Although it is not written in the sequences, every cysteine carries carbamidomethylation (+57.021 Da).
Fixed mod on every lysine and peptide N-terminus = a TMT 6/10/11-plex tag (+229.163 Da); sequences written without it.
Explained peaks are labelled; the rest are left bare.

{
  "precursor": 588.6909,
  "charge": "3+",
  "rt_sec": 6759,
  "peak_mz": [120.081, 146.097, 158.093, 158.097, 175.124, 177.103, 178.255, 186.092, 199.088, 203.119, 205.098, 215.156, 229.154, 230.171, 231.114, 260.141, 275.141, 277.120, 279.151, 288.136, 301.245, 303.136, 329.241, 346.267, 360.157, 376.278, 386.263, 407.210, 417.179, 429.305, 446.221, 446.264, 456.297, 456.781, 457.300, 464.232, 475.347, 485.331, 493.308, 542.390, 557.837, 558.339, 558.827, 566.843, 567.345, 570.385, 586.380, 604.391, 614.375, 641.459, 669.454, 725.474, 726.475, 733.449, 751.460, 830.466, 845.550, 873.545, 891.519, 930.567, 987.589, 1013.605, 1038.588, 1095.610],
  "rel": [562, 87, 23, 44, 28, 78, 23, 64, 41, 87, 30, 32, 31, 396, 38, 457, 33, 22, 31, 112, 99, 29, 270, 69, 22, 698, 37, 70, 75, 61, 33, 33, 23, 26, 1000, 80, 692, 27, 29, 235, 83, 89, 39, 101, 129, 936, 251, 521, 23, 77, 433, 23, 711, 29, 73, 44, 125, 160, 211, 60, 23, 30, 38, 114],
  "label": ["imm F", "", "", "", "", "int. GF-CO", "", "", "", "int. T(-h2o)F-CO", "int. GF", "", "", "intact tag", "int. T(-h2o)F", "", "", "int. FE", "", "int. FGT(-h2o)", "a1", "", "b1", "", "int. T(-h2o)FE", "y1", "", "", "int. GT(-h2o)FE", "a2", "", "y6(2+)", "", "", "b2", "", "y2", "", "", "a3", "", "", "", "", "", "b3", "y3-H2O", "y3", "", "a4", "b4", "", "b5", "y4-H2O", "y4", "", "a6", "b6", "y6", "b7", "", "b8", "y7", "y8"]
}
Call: VQLVGFGT(-h2o)FEVK
P(correct): 90%
Theoretical neutral mass: 1763.0387 Da; Source protein: Histone family protein DNA-binding protein (Dhaf_0135, B8FZC1); Position in protein: 42-53; Observed mass: 1763.051 Da

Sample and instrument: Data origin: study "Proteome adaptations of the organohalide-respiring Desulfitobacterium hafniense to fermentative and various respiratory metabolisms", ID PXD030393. Biological source: Desulfitobacterium hafniense DCB-2. Experimental condition: strain: DCB-2; material: cells; extract: OFF-Gel peptide fraction; fraction: 07. Cleavage enzyme: trypsin. Acquired on Orbitrap Fusion Lumos with HCD.